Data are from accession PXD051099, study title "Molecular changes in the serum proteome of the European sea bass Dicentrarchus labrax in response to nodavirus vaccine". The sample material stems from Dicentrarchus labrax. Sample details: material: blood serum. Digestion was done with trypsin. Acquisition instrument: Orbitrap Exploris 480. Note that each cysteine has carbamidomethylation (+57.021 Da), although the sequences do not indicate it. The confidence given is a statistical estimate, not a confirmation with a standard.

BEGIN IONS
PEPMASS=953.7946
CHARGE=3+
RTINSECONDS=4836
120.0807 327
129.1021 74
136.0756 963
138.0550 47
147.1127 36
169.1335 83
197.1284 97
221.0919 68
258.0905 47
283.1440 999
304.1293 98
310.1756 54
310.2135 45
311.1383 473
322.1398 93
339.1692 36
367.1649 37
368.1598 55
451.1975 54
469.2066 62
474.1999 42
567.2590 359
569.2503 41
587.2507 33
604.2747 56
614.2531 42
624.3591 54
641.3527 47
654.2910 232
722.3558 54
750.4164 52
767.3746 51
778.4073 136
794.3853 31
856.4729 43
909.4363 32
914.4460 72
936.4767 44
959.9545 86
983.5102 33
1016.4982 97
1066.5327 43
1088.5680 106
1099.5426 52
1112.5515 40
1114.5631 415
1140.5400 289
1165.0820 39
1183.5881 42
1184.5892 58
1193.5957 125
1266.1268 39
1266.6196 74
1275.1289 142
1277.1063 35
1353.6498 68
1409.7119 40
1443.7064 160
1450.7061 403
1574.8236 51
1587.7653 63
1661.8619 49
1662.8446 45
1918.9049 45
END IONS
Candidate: YFYGTPVITTEHPGGVPEFISPCYK
Match confidence: confident
Mods: only the fixed ones; Chemical formula: C135H191N29O38S; Error: -0.2 ppm; Share of listed intensity explained: 82%; Backbone bonds with an ion: 17 of 24; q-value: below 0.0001; Order taken from the database: Y1-F2, P6-V7, T10-E11, G14-V16, P17-E18, P22-C23
Peak annotations:
| m/z | ion |
|---|---|
| 283.1440 | a2 |
| 136.0756 | Imm-Y |
| 311.1383 | b2 |
| 1114.5631 | y20^2+ |
| 1450.7061 | y13 |
| 567.2590 | y4 |
| 120.0807 | Imm-F |
| 1140.5400 | y9 |
| 654.2910 | y5 |
| 1275.1289 | y23^2+ |
| 1193.5957 | y22^2+ |
| 304.1293 | int YGT-H2O |
| 1016.4982 | y18^2+ |
| 197.1284 | int PV |
| 322.1398 | int YGT |
| 959.9545 | y17^2+ |
| 169.1335 | int PV-CO |
| 129.1021 | y1-H2O |
| 1266.6196 | y23-H2O^2+ isotope |
| 914.4460 | y7 |
| 1353.6498 | y12 |
| 221.0919 | int YG |
| 1587.7653 | y14 |
| 469.2066 | int FYGT |
| 1184.5892 | y22-H2O^2+ |
| 368.1598 | int FYG |
| 310.1756 | y2 |
| 767.3746 | y6 |
| 641.3527 | int PVITTE |
| 258.0905 | int PC |
| 1918.9049 | y17 |
| 310.2135 | int PVI |
| 474.1999 | b3 |
| 1165.0820 | y21^2+ |
| 1266.1268 | y23-H2O^2+ |
| 147.1127 | y1 |
| 909.4363 | y16^2+ |
| 794.3853 | y14^2+ |